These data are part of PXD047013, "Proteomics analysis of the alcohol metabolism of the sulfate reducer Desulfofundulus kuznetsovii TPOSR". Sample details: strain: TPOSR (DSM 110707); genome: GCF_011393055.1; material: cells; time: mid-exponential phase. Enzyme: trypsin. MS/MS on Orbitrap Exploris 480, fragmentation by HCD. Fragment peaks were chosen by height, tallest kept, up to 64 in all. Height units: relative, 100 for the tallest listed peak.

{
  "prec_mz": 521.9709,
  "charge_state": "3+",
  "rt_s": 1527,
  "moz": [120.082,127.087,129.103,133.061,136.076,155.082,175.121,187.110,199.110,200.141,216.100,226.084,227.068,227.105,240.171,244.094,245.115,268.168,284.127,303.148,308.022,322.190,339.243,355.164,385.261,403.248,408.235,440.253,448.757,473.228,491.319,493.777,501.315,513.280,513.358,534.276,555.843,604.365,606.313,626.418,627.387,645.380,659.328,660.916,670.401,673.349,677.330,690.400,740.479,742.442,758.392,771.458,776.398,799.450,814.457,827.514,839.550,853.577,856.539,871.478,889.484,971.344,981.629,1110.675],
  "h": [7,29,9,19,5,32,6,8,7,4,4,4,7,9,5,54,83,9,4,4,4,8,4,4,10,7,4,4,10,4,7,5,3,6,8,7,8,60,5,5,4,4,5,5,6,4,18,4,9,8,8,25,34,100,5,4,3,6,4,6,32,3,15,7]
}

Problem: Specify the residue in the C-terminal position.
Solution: Residue: arginine (R).

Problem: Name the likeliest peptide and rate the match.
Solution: DQIPEGALNIKPIR
Estimated probability: 99%
Not ruled out: n/a

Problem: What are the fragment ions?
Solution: 175.12 y1, 216.10 a2, 226.08 b2-H2O, 227.07 b2-NH3, 244.09 b2, 284.13 PEG internal, 339.24 IKP internal, 355.16 PEGA internal, 385.26 y3, 403.25 y11+++, 491.32 y9++, 513.36 y4, 555.84 y10++, 604.37 y11++, 660.92 y12++, 740.48 y6, 853.58 y7, 981.63 y9, 1110.68 y10